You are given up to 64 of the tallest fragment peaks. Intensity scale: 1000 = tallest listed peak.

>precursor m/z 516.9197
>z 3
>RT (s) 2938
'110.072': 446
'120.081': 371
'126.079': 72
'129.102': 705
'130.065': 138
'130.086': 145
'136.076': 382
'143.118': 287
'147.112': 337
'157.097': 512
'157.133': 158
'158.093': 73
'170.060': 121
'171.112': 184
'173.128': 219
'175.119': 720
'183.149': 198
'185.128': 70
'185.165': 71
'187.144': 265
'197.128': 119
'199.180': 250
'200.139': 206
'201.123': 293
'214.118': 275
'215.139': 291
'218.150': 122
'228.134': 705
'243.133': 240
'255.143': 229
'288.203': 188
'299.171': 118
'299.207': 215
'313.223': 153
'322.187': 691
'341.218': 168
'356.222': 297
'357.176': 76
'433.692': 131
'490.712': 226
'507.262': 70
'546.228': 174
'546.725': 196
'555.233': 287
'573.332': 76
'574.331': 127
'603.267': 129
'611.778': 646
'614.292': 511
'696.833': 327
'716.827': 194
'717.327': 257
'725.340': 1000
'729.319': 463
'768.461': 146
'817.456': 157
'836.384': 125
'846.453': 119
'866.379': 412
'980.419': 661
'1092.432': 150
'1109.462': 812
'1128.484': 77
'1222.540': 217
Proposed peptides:
1. VGGLIENHDYEFR - high, 99%
Modifications: none; Molecular formula: C69H101N19O22; Theoretical neutral mass: 1547.7369 Da; Error: +0.3 ppm; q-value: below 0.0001; Measured neutral mass: 1547.737 Da; Residues the ladder does not order: Y10-E11
Assignments: imm H = 110.072, imm F = 120.081, a2 = 129.102, imm Y = 136.076, int. GL-CO = 143.118, b2 = 157.097, y1-NH3 = 158.093, int. GL = 171.112, y1 = 175.119, b3 = 214.118, int. IE-CO = 215.139, int. GGL = 228.134, int. IE = 243.133, y2 = 322.187, int. GGLI = 341.218, int. IEN = 357.176, y6++ = 433.692, y7++ = 490.712, y8-H2O++ = 546.228, y8-NH3++ = 546.725, y8++ = 555.233, y9-NH3++ = 603.267, y9++ = 611.778, y4 = 614.292, y11++ = 696.833, y12-NH3++ = 716.827, y12-NH3++ M+1 = 717.327, y12++ = 725.340, y5 = 729.319, y6 = 866.379, y7 = 980.419, y8-NH3 = 1092.432, y8 = 1109.462, y9 = 1222.540

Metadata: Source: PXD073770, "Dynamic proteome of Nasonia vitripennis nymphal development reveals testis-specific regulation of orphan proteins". Sample organism: Nasonia vitripennis. The peptides result from digestion with trypsin. For these measurements the instrument was Q Exactive HF.